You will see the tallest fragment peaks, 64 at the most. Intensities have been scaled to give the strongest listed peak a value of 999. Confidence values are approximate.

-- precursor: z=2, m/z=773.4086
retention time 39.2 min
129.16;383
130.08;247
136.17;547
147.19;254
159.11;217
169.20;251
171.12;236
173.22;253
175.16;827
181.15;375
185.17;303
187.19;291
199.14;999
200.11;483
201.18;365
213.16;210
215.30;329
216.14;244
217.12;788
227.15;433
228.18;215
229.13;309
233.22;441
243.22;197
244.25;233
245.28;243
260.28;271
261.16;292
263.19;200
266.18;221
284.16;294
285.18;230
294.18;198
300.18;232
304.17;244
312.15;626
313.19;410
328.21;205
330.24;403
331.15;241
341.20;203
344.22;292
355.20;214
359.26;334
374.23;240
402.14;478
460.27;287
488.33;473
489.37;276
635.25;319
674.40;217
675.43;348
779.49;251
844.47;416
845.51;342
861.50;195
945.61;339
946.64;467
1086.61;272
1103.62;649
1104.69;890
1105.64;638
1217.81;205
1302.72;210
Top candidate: ESLLGTTGLADEALR
Match confidence: 0.99
Modified residues: none
Elemental formula: C65H112N18O25
Cleavages seen: 9 of 14
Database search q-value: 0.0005
Taxon: Apis mellifera
Ions assigned: y1 (175.16), y3 (359.26), y4 (488.33), y6 (674.40), y8 (844.47), y9 (945.61), y11 (1103.62), b2 (217.12), b3 (330.24), y3-H2O (341.20), y11-NH3 (1086.61), b2-H2O (199.14), b3-H2O (312.15)

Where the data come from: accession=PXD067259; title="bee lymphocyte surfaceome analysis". Organism of origin: Apis mellifera. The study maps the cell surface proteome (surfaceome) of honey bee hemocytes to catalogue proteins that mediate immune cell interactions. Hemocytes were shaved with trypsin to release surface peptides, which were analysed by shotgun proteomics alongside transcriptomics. Digestion protease: trypsin. Acquisition: HCD on Orbitrap Exploris 240. Fragments were measured at unit resolution, so match them within 0.5 m/z.